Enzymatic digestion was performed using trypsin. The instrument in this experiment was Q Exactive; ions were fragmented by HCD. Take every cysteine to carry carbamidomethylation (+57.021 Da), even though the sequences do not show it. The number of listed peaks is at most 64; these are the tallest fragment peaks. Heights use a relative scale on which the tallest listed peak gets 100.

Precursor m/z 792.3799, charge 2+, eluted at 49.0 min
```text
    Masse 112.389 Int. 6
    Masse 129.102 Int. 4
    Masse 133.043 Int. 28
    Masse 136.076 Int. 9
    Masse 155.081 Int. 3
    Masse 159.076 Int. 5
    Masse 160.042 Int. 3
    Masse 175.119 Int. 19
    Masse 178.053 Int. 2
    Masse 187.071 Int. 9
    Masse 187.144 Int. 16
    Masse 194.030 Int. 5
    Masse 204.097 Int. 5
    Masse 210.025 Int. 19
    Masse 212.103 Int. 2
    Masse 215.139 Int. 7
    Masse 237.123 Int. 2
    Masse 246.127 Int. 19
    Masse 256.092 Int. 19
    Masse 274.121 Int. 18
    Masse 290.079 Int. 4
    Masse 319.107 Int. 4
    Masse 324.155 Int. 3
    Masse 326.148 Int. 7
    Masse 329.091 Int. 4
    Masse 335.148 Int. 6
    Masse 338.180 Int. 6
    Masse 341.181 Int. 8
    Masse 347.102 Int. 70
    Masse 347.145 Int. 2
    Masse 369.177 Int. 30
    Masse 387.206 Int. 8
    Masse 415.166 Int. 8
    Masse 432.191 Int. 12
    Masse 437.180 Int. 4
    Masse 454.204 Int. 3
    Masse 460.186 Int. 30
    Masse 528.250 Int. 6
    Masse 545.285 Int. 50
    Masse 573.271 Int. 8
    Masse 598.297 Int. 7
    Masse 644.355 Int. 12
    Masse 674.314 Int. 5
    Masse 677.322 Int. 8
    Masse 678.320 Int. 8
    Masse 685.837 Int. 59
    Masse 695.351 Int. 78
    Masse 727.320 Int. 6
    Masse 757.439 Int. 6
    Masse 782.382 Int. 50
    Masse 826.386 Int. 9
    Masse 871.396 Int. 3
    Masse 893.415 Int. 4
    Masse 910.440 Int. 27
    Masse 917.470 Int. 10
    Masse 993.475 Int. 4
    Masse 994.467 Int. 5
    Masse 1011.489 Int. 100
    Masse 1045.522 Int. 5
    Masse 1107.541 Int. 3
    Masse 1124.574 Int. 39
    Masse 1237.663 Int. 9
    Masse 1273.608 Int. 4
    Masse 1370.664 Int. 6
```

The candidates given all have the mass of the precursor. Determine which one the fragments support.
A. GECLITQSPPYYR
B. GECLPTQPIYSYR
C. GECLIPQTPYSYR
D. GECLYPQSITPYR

GECLITQSPPYYR, choice A. b and y ions matched to peaks: 14 for A, 7 for B, 9 for C and 7 for D.

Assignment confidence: firm
Fragment annotation:
133.043 imm. C(cam)
136.076 imm. Y
159.076 a2
175.119 y1
187.071 b2
246.127 internal-CL-CO
274.121 internal-CL
290.079 internal-EC
319.107 a3
329.091 b3-H2O
338.180 y2
347.102 b3
387.206 internal-CLI
432.191 a4
460.186 b4
573.271 b5
598.297 y4
674.314 b6
678.320 y5-NH3
695.351 y5
782.382 y6
871.396 b8-H2O
893.415 y7-NH3
910.440 y7
993.475 y8-H2O
994.467 y8-NH3
1011.489 y8
1107.541 y9-NH3
1124.574 y9
1237.663 y10
Apparently also in the isolation window: TLPGGNQCIVPICR [z=2] - b2 215.139, y2 335.148, y4 545.285, y5 644.355, y6 757.439, y7 917.470, y8 1045.522, y11 1273.608, y12 1370.664